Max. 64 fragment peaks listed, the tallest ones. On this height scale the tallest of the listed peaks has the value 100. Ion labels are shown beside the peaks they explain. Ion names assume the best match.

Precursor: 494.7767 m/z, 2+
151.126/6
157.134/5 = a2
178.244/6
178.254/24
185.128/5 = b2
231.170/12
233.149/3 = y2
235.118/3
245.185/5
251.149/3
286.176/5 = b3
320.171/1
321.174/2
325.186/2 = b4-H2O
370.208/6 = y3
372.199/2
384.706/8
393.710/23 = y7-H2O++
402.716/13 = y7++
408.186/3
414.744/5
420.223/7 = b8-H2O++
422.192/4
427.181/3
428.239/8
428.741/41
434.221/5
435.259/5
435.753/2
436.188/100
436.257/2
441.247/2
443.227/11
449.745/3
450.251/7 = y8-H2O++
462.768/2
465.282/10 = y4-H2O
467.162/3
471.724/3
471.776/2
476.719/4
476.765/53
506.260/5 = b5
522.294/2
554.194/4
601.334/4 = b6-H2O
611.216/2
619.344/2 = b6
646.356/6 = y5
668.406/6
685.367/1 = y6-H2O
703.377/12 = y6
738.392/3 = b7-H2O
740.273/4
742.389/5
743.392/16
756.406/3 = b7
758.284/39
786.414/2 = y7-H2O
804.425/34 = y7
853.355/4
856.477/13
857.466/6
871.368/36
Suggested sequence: ALTGYLHTI
Probability correct: 0.99
PTMs: none
Molecular formula: C46H73N11O13
Precursor error: -0.1 ppm
Bonds covered: 6 of 8
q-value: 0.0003
Protein match: FAST kinase domain-containing protein 2, mitochondrial (FASTKD2, Q9NYY8)
Residues: 485-493
Neutral mass: 987.539 Da

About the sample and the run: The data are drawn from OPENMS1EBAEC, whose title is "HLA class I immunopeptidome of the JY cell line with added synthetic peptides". Sample source (organism): Homo sapiens. Conditions of this sample: strain: JY cell line. A protease was not used on the sample before the peptides were measured. Fragmentation was carried out by CID.